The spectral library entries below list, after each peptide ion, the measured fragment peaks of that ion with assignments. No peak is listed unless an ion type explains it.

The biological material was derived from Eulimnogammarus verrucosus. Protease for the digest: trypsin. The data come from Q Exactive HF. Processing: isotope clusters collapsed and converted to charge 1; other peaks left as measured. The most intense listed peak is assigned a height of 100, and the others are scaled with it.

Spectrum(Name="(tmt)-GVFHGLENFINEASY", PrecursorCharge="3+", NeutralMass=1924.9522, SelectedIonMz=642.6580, peakList=[
    (840.496, 9, "b6"),
    (727.407, 10, "b5"),
    (670.387, 16, "b4"),
    (615.826, 52, "b9^2"),
    (542.294, 91, "b8^2"),
    (533.327, 42, "b3"),
    (485.271, 51, "b7^2"),
    (420.749, 30, "b6^2"),
    (386.259, 23, "b2"),
    (364.208, 73, "b5^2"),
    (335.697, 31, "b4^2"),
    (269.113, 26, "y2"),
    (230.170, 100, "intact tag"),
    (182.081, 47, "y1"),
    (136.076, 56, "immonium Y"),
    (120.081, 78, "immonium F")
])
Reliability: near certain